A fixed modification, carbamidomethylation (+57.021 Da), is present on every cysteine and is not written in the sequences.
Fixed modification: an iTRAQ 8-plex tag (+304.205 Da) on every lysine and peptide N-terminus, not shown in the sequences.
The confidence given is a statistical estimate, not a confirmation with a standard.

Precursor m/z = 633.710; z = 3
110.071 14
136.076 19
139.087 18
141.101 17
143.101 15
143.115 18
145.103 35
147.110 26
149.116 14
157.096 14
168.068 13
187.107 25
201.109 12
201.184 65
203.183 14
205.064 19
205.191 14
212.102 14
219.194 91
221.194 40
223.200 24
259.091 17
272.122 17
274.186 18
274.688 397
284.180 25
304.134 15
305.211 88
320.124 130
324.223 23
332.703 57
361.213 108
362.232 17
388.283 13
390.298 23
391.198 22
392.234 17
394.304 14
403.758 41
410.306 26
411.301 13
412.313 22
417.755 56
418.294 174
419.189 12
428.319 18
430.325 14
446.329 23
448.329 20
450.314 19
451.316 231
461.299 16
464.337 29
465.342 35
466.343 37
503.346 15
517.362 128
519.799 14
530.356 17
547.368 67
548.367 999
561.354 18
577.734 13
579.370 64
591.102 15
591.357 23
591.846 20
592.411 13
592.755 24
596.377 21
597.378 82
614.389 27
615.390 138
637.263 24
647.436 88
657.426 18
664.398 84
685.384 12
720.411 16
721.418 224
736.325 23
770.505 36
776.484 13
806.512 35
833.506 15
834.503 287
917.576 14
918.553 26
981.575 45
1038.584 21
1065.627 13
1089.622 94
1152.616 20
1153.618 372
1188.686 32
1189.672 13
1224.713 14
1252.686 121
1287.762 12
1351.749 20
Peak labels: y2 at 548.37 | y2²⁺ at 274.69 | b8 at 1153.62 | b5 at 834.50 | y1 at 451.32 | b4 at 721.42 | b1 at 418.29 | internal-FGD at 320.12 | b2 at 517.36 | b9 at 1252.69 | b8-CH4SO at 1089.62 | whole tag at 305.21 | y3 at 647.44 | b3 at 664.40 | b6 at 981.58 | b5-CH4SO at 770.51 | a5 at 806.51 | b9-CH4SO at 1188.69 | y6 at 918.55 | a1 at 390.30 | y3²⁺ at 324.22 | b7 at 1038.58 | b10 at 1351.75 | internal-M[Oxidation]G at 205.06 | internal-GDV at 272.12 | y2-H2O at 530.36 | internal-VM[Oxidation]G at 304.13 | b6-CH4SO at 917.58 | y7 at 1065.63 | b10-CH4SO at 1287.76 | internal-FGDV at 419.19
Possible identities:
1) IVM[Oxidation]GLFGDVVPK, probability 99%
PTMs: oxidation on M3
Elemental formula: C74[13C]14H147N19[15N]2O22S
Share of listed intensity explained: 67%
Cleavages seen: 11 of 11
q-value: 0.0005
Neutral mass: 1898.108 Da
Order not shown by the fragments: none

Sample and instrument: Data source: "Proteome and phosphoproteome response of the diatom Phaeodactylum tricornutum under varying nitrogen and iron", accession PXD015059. Derived from Phaeodactylum tricornutum. Sample conditions: material: cells. The digestion used trypsin. Acquisition was done on LTQ Orbitrap Velos.